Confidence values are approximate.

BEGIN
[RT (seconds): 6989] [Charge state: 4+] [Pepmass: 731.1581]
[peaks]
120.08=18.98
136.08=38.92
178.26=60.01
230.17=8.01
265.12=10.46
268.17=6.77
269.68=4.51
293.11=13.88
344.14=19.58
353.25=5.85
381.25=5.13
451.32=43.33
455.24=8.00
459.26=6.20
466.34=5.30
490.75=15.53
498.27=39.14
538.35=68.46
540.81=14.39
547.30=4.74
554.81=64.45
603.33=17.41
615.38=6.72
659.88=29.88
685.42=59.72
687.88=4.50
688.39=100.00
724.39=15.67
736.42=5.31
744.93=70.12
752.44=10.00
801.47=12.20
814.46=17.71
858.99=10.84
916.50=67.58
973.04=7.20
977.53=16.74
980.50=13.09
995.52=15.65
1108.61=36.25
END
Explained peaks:
451.32  y1
538.35  y2
269.68  y2^2
685.42  y3
814.46  y4
977.53  y5
615.38  b4
752.44  b5
995.52  b7
498.27  b7^2
1108.61  b8
554.81  b8^2
603.33  b9^2
659.88  b10^2
688.39  b11^2
744.93  b12^2
801.47  b13^2
858.99  b14^2
916.50  b15^2
973.04  b16^2
265.12  internal-YE-CO
268.17  internal-PLG
293.11  internal-YE
344.14  internal-LDD
381.25  internal-LPLG
120.08  imm F
136.08  imm Y
Top candidate: (+304.21)-PGGVHQDLPLGLLDDIYEFSK(+304.21), almost certain, 99%
Monoisotopic mass: 2920.5832 Da | Matched intensity: 83% | Species: Mus musculus | Order not fixed by the main ion series: P1-V4, Q6-D7

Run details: Origin (species): Mus musculus. Recorded for this sample: material: heart. The digestion used trypsin. Acquisition: HCD on Orbitrap Fusion Lumos.